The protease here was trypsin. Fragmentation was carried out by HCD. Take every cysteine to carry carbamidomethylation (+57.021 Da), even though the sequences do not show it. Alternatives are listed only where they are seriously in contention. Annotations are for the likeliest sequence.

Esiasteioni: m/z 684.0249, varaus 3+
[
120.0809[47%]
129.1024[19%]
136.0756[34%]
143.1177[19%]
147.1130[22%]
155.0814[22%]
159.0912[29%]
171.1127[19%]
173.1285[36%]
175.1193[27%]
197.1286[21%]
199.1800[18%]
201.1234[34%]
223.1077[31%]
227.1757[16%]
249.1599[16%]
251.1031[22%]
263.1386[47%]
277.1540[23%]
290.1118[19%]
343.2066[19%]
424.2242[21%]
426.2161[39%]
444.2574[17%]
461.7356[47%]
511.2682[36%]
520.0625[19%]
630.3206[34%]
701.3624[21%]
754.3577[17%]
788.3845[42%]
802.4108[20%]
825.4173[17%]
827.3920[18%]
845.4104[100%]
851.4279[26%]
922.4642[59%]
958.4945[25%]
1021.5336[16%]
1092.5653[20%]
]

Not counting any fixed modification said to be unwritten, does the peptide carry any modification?
None to report.

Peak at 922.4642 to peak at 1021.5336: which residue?
The distance between the peaks is 99.0694, which fits the residue mass of valine (V), 99.0684.

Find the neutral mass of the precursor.
The value is 2049.053 Da, the product of (m/z − 1.00728) and 3.

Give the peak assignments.
- 175.1193: y1
- 343.2066: y3
- 444.2574: y4
- 630.3206: y6
- 788.3845: y8
- 845.4104: y9
- 958.4945: y10
- 155.0814: b2
- 851.4279: b10
- 922.4642: b11
- 1021.5336: b12
- 1092.5653: b13
- 827.3920: y9-H2O

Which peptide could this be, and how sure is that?
* PGLPGEASAAAVALGGTGETPAR, 99%

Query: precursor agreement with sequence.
+1.8 ppm, based on a calculated m/z of 684.0236.

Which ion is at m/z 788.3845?
The signal at m/z 788.3845 corresponds to y8, namely the last 8 residues (GTGETPAR), charge 1+.